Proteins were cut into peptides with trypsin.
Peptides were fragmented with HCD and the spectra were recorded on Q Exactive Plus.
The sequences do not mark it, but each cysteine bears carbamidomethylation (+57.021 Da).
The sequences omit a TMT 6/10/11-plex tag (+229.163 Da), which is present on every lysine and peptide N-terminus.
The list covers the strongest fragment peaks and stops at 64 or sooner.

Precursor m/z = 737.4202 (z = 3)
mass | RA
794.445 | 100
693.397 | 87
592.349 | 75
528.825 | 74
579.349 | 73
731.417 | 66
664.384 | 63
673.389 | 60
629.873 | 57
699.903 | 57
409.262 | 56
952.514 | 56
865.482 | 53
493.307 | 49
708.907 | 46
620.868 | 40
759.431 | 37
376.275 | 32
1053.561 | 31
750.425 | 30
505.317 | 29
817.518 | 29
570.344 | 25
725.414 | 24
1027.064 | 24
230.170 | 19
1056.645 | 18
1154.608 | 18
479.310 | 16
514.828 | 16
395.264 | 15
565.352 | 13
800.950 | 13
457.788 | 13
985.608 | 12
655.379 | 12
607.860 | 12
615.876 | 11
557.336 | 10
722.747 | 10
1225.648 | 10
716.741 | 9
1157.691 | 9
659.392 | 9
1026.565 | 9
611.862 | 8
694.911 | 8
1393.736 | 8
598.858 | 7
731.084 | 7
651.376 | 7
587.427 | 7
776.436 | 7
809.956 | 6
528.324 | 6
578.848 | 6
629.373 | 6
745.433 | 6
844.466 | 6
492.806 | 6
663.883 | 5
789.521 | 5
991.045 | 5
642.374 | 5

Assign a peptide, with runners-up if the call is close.
KTEPAATTSATTSEK
How sure: 0.99

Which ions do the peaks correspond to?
{"230.170": "tag ion", "376.275": "y1", "409.262": "b3(2+)", "457.788": "b4(2+)", "493.307": "b5(2+)", "505.317": "y2", "528.825": "b6(2+)", "570.344": "b7-H2O(2+)", "579.349": "b7(2+)", "587.427": "b1", "592.349": "y3", "620.868": "b8-H2O(2+)", "629.873": "b8(2+)", "664.384": "b9-H2O(2+)", "673.389": "b9(2+)", "693.397": "y4", "699.903": "b10-H2O(2+)", "708.907": "b10(2+)", "731.417": "parent-H2O(3+)", "750.425": "b11-H2O(2+)", "759.431": "b11(2+)", "776.436": "y5-H2O", "789.521": "a3", "794.445": "y5", "800.950": "b12-H2O(2+)", "809.956": "b12(2+)", "817.518": "b3", "844.466": "b13-H2O(2+)", "865.482": "y6", "952.514": "y7", "985.608": "b5", "1053.561": "y8", "1056.645": "b6", "1154.608": "y9", "1157.691": "b7", "1225.648": "y10", "1393.736": "y12"}